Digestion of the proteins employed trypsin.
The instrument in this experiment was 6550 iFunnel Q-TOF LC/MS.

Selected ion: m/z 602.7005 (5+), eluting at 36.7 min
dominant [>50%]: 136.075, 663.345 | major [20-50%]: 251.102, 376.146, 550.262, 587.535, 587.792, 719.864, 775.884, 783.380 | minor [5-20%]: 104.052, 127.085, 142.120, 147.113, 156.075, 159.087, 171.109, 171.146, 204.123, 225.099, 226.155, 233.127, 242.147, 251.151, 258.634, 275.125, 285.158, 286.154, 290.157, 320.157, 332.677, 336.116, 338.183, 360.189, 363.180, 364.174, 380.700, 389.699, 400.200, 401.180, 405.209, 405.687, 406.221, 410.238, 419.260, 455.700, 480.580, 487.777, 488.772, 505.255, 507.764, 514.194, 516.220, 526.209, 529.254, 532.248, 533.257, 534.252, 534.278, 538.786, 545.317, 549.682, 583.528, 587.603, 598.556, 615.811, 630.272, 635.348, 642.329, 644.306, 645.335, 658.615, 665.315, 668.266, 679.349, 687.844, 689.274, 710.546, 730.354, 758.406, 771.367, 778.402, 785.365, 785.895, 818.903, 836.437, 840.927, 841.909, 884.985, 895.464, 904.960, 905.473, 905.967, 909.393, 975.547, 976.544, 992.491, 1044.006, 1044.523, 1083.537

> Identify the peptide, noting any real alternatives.
HSLPDLPYDYGALEPHINAQIMQLHH [high, 99%]

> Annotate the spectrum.
104.052 [Imm-M], 136.075 [Imm-Y], 156.075 [y1], 225.099 [b2], 242.147 [internal-GAL], 275.125 [y2-H2O], 336.116 [internal-DYG], 338.183 [b3], 376.146 [internal-PYD], 380.700 [b7++], 389.699 [y6++], 405.209 [internal-YGAL], 406.221 [y3], 532.248 [b5-H2O], 534.278 [y4], 550.262 [b5], 635.348 [a6], 645.335 [b6-H2O], 663.345 [b6], 665.315 [y5], 719.864 [y12++], 775.884 [y13-NH3++], 778.402 [y6], 840.927 [y14++], 904.960 [y16++], 1044.006 [y18++]

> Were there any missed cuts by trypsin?
Zero missed sites.

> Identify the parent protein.
Superoxide dismutase [Mn], mitochondrial (SOD2, P04179), residues 26 to 51.